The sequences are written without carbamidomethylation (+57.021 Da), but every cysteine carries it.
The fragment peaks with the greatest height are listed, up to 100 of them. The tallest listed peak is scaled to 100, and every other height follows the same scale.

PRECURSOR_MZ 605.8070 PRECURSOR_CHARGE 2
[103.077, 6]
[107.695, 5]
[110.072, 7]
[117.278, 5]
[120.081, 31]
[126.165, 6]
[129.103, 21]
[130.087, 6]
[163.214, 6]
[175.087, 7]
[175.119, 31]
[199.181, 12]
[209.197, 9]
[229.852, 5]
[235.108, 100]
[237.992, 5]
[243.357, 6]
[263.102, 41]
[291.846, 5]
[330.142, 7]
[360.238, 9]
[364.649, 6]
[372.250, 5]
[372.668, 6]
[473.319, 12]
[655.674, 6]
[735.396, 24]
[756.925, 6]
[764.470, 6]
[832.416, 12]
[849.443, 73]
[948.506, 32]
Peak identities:
- 120.081: immonium F
- 175.119: y1
- 235.108: a2
- 263.102: b2
- 360.238: y3
- 473.319: y4
- 735.396: y6
- 832.416: y7-NH3
- 849.443: y7
- 948.506: y8
Match: DFVNMMLGKR 0.99
Mods: none; Chemical formula: C52H87N15O14S2; Monoisotopic mass: 1209.5998 Da; Bonds covered: 6 of 9; Neutral mass: 1209.599 Da; Residues the ladder does not order: D1-F2, G8-K9

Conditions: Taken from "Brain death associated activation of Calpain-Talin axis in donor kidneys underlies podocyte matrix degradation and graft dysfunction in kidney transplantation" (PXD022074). Organism of origin: Homo sapiens. Digested with trypsin. Data were collected on Q Exactive HF.